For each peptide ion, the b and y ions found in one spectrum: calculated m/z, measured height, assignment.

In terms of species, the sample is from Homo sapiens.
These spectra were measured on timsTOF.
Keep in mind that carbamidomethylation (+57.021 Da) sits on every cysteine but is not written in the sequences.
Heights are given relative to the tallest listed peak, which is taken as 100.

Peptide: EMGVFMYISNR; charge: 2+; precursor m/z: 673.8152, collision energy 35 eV
- (376.194,100) y3+
- (417.180,57) b4+
- (489.278,64) y4+
- (652.341,50) y5+
- (783.382,98) y6+
- (930.450,36) y7+
- (1029.519,43) y8+
- (1086.540,31) y9+

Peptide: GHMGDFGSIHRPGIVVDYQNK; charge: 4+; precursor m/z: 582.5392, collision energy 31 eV
- (261.156,59) y2+
- (326.128,63) b3+
- (498.177,79) b5+
- (552.278,27) y4+
- (598.275,89) b11++
- (645.245,100) b6+
- (667.305,52) y5+
- (702.266,41) b7+
- (713.383,67) y12++
- (731.854,66) b14++
- (766.373,61) y6+
- (789.298,49) b8+
- (841.952,72) y15++
- (888.436,65) b17++

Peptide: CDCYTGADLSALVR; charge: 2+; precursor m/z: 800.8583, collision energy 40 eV
- (274.187,17) y2+
- (276.065,29) b2+
- (387.271,19) y3+
- (436.096,100) b3+
- (458.309,14) y4+
- (545.341,24) y5+
- (599.159,17) b4+
- (658.425,10) y6+
- (700.207,19) b5+
- (757.228,16) b6+
- (773.452,10) y7+
- (828.265,10) b7+
- (844.489,16) y8+
- (901.510,48) y9+
- (943.292,21) b8+
- (1002.558,38) y10+
- (1056.376,7) b9+
- (1165.621,14) y11+
- (1325.652,9) y12+
- (1327.529,4) b12+
- (1440.679,15) y13+

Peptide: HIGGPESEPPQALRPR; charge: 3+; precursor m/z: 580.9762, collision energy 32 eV
- (251.150,26) b2+
- (272.172,20) y2+
- (365.193,28) b4+
- (419.256,33) y7++
- (428.273,15) y3+
- (467.783,58) y8++
- (575.820,31) y10++
- (591.289,33) b6+
- (600.786,29) b12++
- (612.394,15) y5+
- (657.328,10) b13++
- (678.321,8) b7+
- (688.868,28) y12++
- (717.378,17) y13++
- (740.453,23) y6+
- (745.889,100) y14++
- (802.431,18) y15++
- (807.363,14) b8+
- (837.505,2) y7+
- (934.558,22) y8+

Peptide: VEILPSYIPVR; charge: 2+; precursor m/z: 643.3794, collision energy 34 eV
- (229.118,24) b2+
- (342.202,25) b3+
- (371.240,28) y3+
- (455.286,29) b4+
- (484.324,22) y4+
- (552.339,14) b5+
- (647.388,6) y5+
- (734.420,10) y6+
- (831.472,100) y7+
- (944.556,21) y8+
- (1057.641,3) y9+

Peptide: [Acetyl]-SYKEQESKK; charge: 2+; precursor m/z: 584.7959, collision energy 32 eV
- (275.208,68) y2+
- (362.240,100) y3+
- (421.208,66) b3+
- (491.282,47) y4+
- (550.251,100) b4+
- (678.309,62) b5+
- (748.384,25) y6+
- (807.352,70) b6+
- (894.384,51) b7+
- (1022.479,38) b8+
- (1039.542,56) y8+

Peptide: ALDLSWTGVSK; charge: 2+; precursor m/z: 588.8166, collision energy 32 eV
- (300.155,100) b3+
- (390.235,28) y4+
- (491.282,62) y5+
- (677.362,38) y6+
- (764.394,56) y7+
- (787.398,12) b7+
- (877.478,53) y8+
- (992.505,51) y9+
- (1105.589,25) y10+

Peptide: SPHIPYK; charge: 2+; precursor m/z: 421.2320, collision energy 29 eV
- (310.176,57) y2+
- (322.151,37) b3+
- (407.229,100) y3+
- (435.235,27) b4+
- (520.313,28) y4+
- (532.288,24) b5+
- (657.372,54) y5+

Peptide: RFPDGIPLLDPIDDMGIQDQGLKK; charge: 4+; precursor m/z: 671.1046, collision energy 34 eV
- (516.257,86) b4+
- (573.278,100) b5+
- (573.372,84) y5+
- (686.362,96) b6+
- (779.401,94) y14++
- (896.499,40) b8+
- (929.541,39) y8+

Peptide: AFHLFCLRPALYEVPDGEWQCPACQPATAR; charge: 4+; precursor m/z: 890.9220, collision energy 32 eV
- (469.256,66) b4+
- (486.240,81) y9++
- (515.294,100) y5+
- (523.274,65) b8++
- (566.255,56) y10++
- (630.285,55) y11++
- (643.352,55) y6+
- (723.324,69) y12++
- (809.914,49) b13++
- (859.448,85) b14++
- (965.488,40) b16++
- (971.473,69) y9+
- (1058.520,78) b18++
- (1131.503,85) y10+
- (1151.559,73) b19++
- (1215.589,21) b20++
- (1259.562,65) y11+
- (1295.604,63) b21++

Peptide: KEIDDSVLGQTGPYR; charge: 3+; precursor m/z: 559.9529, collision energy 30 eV
- (297.156,52) y5++
- (338.182,43) y2+
- (361.185,94) y6++
- (435.235,30) y3+
- (486.256,32) b4+
- (492.257,99) y4+
- (593.304,100) y5+
- (601.283,50) b5+
- (688.315,23) b6+
- (721.363,58) y6+
- (778.384,18) y7+
- (787.383,70) b7+
- (891.468,65) y8+
- (900.467,54) b8+
- (1085.547,48) b10+